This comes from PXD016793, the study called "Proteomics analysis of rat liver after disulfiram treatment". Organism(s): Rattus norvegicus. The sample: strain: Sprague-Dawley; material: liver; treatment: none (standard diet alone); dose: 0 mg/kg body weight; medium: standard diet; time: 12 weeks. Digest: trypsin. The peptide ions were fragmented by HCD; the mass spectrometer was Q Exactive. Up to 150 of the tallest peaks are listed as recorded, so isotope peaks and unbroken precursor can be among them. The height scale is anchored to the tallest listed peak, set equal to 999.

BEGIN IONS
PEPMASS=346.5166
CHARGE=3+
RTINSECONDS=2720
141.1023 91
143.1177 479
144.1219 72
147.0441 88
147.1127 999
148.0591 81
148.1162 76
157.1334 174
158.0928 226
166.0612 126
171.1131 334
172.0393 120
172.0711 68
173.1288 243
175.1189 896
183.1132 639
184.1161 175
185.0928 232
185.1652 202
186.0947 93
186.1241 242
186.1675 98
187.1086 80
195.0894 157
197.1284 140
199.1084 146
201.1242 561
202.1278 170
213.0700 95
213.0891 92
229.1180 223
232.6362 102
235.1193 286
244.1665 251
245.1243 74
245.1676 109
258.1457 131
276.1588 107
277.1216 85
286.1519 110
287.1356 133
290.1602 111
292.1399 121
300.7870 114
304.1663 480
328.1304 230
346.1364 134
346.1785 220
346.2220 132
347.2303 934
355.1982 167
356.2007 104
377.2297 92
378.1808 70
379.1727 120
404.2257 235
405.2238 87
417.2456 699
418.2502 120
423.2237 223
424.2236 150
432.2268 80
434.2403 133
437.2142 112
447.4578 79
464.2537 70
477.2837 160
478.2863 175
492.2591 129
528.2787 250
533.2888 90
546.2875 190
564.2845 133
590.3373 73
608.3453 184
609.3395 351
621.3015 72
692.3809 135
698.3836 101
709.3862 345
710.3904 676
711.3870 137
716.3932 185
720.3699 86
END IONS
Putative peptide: SPHGLELER
Certainty: 99%
Elemental formula: C44H72N14O15
Monoisotopic mass: 1036.5302 Da
Explained intensity: 25%
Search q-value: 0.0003
Source protein: Collagen alpha-1(XVIII) chain (Col18a1, A0A8I6GLR1)
Protein positions: 648-656
Residues the ladder does not order: S1-P2
Peak annotations: 158.0928 = y1-17, 175.1189 = y1, 185.0928 = b2, 286.1519 = y2-18, 287.1356 = y2-17, 292.1399 = internal PHG, 304.1663 = y2, 379.1727 = b4, 405.2238 = internal PHGL, 417.2456 = y3, 418.2502 = y3 M+1, 437.2142 = internal HGLE, 492.2591 = b5, 528.2787 = y4-18, 546.2875 = y4, 621.3015 = b6, 698.3836 = y6-18, 716.3932 = y6